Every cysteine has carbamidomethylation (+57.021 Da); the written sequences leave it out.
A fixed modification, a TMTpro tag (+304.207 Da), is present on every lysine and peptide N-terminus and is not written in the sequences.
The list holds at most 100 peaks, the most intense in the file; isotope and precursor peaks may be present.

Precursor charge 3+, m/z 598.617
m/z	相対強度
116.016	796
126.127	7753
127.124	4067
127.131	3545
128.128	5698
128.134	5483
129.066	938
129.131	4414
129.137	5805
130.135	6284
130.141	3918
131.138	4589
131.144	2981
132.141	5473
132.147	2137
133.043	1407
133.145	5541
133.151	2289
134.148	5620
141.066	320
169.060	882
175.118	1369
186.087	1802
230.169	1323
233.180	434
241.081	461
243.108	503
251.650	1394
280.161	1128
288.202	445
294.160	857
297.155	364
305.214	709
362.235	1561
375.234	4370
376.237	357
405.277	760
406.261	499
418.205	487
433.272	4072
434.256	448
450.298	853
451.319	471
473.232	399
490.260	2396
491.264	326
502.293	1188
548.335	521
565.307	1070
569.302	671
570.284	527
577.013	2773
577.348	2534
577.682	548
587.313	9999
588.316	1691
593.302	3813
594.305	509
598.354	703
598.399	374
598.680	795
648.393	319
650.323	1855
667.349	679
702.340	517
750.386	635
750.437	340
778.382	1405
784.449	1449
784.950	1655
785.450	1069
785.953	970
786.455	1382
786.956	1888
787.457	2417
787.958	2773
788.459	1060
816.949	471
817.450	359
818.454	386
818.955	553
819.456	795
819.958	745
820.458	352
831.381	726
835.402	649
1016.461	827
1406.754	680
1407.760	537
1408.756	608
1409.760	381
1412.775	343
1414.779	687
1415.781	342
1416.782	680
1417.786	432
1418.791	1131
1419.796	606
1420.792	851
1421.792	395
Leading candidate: GACGQGQEDPN(deam)SLR [very strong]
PTMs: deamidation on N11
Theoretical neutral mass: 1792.8335 Da
Explained intensity: 72%
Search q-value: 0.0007
From protein: Serine protease HTRA1 (HTRA1, Q92743)
Protein positions: 153-166
Measured neutral mass: 1792.829 Da
Assigned peaks: y1 175.118, y2 288.202, y3 375.234, y4 490.260, y5 587.313, y5++ 294.160, y6 702.340, y7 831.381, y9 1016.461, b1 362.235, b2 433.272, b3 593.302, b4 650.323, b5 778.382, b6 835.402, y4-NH3 473.232, y5-H2O 569.302, y5-NH3 570.284, a2 405.277, a3 565.307, a5 750.386, int GQ 186.087, int GQG 243.108, Imm-C(cam) 133.043, intact tag 305.214, tag reporter 126.127, tag reporter 127.124, tag reporter 127.131, tag reporter 128.128, tag reporter 128.134, tag reporter 129.131, tag reporter 129.137, tag reporter 130.135, tag reporter 130.141, tag reporter 131.138, tag reporter 131.144, tag reporter 132.141, tag reporter 132.147, tag reporter 133.145, tag reporter 133.151, tag reporter 134.148, y3 iso1 376.237, y4 iso1 491.264, y5 iso1 588.316, b3 iso1 594.305

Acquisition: The biological source of the sample is Homo sapiens. Proteins were subjected to digestion with trypsin. The mass spectrometer used was Orbitrap Exploris 480, with HCD as the fragmentation method.